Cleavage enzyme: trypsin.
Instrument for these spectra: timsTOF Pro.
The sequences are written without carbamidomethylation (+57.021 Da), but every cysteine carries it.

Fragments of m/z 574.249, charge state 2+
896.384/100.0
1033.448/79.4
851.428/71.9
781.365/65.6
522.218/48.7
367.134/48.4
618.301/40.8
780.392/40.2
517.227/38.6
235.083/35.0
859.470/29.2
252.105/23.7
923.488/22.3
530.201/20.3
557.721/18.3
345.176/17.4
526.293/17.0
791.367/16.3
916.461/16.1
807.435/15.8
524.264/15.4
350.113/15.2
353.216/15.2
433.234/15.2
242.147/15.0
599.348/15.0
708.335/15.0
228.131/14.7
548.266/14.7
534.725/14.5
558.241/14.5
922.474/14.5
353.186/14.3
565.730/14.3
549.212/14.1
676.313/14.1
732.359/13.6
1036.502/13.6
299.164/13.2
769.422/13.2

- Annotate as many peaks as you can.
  [(618.301, "y5"), (781.365, "y6"), (896.384, "y7"), (1033.448, "y8"), (517.227, "y8++"), (252.105, "b2"), (367.134, "b3"), (530.201, "b4"), (235.083, "b2-NH3"), (350.113, "b3-NH3"), (565.730, "parent-NH3++")]

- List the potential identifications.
  NHDYGEAWR
Match probability: 0.99
Competing matches: -

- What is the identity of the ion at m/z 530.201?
  m/z 530.201 corresponds to b4, i.e. the first 4 residues (NHDY), charge 1+.